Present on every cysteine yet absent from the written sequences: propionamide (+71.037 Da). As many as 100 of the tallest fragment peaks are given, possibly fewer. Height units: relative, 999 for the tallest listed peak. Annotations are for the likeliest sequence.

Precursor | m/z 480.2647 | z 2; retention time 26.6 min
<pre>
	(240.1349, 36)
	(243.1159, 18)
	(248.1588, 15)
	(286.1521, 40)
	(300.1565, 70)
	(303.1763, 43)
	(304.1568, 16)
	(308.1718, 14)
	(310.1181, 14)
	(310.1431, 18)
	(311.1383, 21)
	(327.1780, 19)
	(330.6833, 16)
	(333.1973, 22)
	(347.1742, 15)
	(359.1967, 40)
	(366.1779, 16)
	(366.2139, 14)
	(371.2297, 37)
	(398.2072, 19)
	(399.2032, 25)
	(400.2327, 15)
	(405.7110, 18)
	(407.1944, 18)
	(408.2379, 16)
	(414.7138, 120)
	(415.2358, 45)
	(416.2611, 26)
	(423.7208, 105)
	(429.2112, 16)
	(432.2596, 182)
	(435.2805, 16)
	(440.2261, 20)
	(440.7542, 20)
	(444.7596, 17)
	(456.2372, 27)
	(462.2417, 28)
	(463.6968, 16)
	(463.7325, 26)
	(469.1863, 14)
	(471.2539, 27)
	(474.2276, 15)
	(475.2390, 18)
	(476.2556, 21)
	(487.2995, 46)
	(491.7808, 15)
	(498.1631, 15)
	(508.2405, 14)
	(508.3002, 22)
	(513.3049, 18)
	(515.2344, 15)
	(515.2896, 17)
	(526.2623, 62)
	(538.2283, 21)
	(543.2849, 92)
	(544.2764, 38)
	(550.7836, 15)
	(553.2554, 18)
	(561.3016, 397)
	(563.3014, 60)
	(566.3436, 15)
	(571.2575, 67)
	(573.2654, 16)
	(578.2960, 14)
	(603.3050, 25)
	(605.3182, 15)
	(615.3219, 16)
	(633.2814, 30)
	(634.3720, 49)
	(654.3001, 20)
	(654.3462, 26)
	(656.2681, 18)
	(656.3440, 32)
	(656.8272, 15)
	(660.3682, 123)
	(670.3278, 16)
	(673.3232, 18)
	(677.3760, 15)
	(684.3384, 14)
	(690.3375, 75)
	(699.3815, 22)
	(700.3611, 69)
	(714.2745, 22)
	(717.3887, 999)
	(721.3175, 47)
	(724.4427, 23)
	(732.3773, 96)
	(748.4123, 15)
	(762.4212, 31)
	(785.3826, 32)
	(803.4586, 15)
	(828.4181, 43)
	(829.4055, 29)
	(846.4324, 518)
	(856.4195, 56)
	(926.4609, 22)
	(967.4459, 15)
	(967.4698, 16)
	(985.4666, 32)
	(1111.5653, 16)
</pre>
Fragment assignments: 304.1568 [y2] | 432.2596 [y3] | 561.3016 [y4] | 660.3682 [y5] | 330.6833 [y5²⁺] | 717.3887 [y6] | 359.1967 [y6²⁺] | 846.4324 [y7] | 423.7208 [y7²⁺] | 300.1565 [b3] | 286.1521 [y2-H2O] | 415.2358 [y3-NH3] | 543.2849 [y4-H2O] | 544.2764 [y4-NH3] | 699.3815 [y6-H2O] | 700.3611 [y6-NH3] | 828.4181 [y7-H2O] | 829.4055 [y7-NH3] | 414.7138 [y7-H2O²⁺] | 471.2539 [parent-H2O²⁺]
Candidates, best first:
1. LEGVEKER | 0.99
Formula: C40H70N12O15
Theoretical neutral mass: 958.5084 Da
Precursor mass error: +6.8 ppm
Matched intensity: 60%
Cleavages seen: 6 of 7
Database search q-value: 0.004
Protein match: Microtubule-associated protein RP/EB family member 2 (MAPRE2, Q15555)
Position in protein: 258-265
Species: Homo sapiens
Neutral mass: 958.515 Da
Peptide ends: one end was not made by the enzyme
Order taken from the database: E7-R8

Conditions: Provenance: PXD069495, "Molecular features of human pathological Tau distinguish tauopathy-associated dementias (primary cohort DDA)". Source organism: Homo sapiens. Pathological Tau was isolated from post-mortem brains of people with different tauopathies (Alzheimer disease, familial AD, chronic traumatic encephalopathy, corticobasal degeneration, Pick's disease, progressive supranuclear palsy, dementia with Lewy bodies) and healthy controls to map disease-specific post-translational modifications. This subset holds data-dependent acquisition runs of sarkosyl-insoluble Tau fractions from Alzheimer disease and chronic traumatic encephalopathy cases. Experimental condition: material: cerebral cortex; clinical group: chronic traumatic encephalopathy; extract: sarkosyl-insoluble fraction. The proteins were cleaved with trypsin. The mass spectrometer was timsTOF Pro.